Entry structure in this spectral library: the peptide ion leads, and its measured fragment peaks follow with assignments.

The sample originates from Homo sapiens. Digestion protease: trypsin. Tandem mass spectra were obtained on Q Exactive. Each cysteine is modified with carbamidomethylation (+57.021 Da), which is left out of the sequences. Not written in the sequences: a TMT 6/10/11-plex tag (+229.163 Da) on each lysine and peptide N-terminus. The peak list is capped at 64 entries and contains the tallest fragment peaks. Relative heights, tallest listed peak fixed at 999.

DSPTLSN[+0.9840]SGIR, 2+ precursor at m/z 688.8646
```text
110.071=45
112.087=38 <R-NH3 immonium>
115.086=36
116.070=69
143.118=72 <int. GI-CO>
156.113=31
158.092=110 <y1-NH3>
171.112=38 <int. GI>
175.119=388 <y1>
175.156=20
176.159=57
181.096=23 <int. PT-H2O>
188.159=95
199.107=23 <int. PT>
230.170=411 <cleaved tag>
240.133=24 <int. SGI-H2O>
248.180=43
258.145=32 <int. SGI>
271.176=51 <y2-NH3>
272.171=67
273.212=136
288.202=26 <y2>
304.161=32
328.197=36 <y3-NH3>
329.108=19
345.196=366 <b1>
345.223=38 <y3>
376.274=55
388.237=20
402.245=22
404.233=161 <a2>
414.217=17 <b2-H2O>
414.245=45 <y4-H2O>
415.229=83 <y4-NH3>
432.228=157 <b2>
432.255=999 <y4>
458.235=55
463.306=21
501.277=65
512.245=22
529.273=52
530.254=31 <y5-NH3>
547.282=88 <y5>
584.322=29
586.301=41
602.332=62 <a4>
612.318=44 <b4-H2O>
630.328=175 <b4>
634.312=27 <y6>
693.395=19
715.418=82 <a5>
725.397=18 <b5-H2O>
743.412=74 <b5>
802.445=18 <a6>
812.431=30 <b6-H2O>
830.443=43 <b6>
848.450=25 <y8>
927.464=18 <b7-H2O>
945.473=117 <b7>
1014.509=23
1032.521=110
1089.523=32 <b9>
1218.579=30
1219.591=53
```
Est. probability: 99%

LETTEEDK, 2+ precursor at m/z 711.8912
```text
110.071=18
136.076=21
157.133=14
158.092=18
158.130=14
158.136=21
159.133=18
175.119=56
175.156=38
176.159=113
188.159=181
195.076=15
219.146=16
229.166=14
230.170=999 <cleaved tag>
231.097=14 <int. ET>
248.180=15
313.243=20
315.259=151 <a1>
317.201=20
343.254=165 <b1>
345.197=15
359.211=13
371.102=14
376.275=368 <y1>
432.226=14
444.301=70 <a2>
447.310=14
472.296=180 <b2>
491.302=65 <y2>
545.349=38 <a3>
547.253=29
555.335=18 <b3-H2O>
562.338=17
573.344=85 <b3>
602.333=19 <y3-H2O>
620.343=55 <y3>
630.362=29
646.394=15 <a4>
663.386=14
674.391=48 <b4>
689.369=13
749.384=31 <y4>
759.404=15
775.365=13
775.435=33 <a5>
776.364=23
785.416=18 <b5-H2O>
803.433=77 <b5>
850.434=43 <y5>
904.474=15
932.478=32 <b6>
933.469=15 <y6-H2O>
951.479=53 <y6>
1047.500=104 <b7>
1062.502=21
1065.511=42
1080.530=55 <y7>
1193.610=47
1246.624=20
1247.625=50
1248.610=20
1264.646=100
1265.644=182
```
Est. probability: 99%